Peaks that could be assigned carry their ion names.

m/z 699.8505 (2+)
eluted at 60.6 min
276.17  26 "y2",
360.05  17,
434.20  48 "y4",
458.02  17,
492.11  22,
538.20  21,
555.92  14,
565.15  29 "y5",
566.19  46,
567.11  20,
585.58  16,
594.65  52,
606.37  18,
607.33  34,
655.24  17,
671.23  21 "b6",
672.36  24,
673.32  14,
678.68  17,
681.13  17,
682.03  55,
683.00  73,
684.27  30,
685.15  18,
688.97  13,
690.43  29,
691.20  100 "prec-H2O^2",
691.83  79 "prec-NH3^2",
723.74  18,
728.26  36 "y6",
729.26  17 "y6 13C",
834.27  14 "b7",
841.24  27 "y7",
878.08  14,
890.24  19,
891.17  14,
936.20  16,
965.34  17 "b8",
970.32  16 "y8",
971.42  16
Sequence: VSLEELYMGTTR, 0.99
PTMs: none | Chemical formula: C60H99N15O21S | Calculated monoisotopic mass: 1397.6861 Da | Precursor mass error: +0.3 ppm | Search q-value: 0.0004 | Order not fixed by the main ion series: V1-E4, G9-T10, T11-R12

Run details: Proteolysis was carried out with trypsin. Fragmentation method: CID. The fragment scans are low resolution (about ±0.5 m/z).